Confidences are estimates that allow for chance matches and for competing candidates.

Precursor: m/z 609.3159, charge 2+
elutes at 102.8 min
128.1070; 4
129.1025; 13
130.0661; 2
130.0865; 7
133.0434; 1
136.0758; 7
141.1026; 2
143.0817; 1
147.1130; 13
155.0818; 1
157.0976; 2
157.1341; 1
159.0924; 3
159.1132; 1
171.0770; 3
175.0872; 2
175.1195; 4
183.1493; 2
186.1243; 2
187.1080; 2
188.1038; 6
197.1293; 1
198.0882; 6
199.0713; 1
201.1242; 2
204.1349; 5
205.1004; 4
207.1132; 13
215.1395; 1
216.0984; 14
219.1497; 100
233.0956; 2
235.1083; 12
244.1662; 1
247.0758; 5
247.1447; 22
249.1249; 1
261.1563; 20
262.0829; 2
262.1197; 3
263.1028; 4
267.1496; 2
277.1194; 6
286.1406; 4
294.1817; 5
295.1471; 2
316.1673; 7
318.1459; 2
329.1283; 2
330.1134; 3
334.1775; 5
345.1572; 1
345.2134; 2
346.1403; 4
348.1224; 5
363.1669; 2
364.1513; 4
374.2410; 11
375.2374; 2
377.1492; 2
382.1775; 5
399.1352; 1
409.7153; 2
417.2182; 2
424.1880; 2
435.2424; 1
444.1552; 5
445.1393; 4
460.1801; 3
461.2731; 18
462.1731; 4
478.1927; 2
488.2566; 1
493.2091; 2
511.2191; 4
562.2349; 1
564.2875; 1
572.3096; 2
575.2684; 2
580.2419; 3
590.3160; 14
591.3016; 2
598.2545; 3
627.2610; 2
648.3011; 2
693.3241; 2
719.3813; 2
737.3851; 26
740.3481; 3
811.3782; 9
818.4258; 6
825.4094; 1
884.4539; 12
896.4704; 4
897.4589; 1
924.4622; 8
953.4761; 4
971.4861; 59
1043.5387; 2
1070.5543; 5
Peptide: FVSFFESLGGK
How sure: near certain
Other possibilities: none
Modifications: none; Elemental formula: C59H84N12O16; Calculated monoisotopic mass: 1216.6128 Da; Error: +3.6 ppm; Explained intensity: 67%; Bonds covered: 10 of 10
Interpreted peaks: 147.1130 = y1; 204.1349 = y2; 261.1563 = y3; 374.2410 = y4; 461.2731 = y5; 590.3160 = y6; 737.3851 = y7; 884.4539 = y8; 971.4861 = y9; 1070.5543 = y10; 247.1447 = b2; 334.1775 = b3; 129.1025 = y1-H2O; 130.0865 = y1-NH3; 186.1243 = y2-H2O; 187.1080 = y2-NH3; 572.3096 = y6-H2O; 719.3813 = y7-H2O; 953.4761 = y9-H2O; 316.1673 = b3-H2O; 219.1497 = a2; 201.1242 = int(SL); 207.1132 = int(SF-CO); 235.1083 = int(SF); 249.1249 = int(FE-CO); 267.1496 = int(FF-CO); 277.1194 = int(FE); 295.1471 = int(FF); 346.1403 = int(FES-H2O); 364.1513 = int(FES); 382.1775 = int(SFF); 424.1880 = int(FFE); 511.2191 = int(SFFE)

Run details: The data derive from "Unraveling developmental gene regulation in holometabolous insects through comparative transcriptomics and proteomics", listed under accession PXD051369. Species of origin: Bombyx mori. Conditions of this sample: material: whole animal; time: pupa, day 3 post-pupation; stage: pupa. Enzyme used for proteolysis: trypsin. Instrument: Orbitrap Exploris 480 (fragmentation by HCD).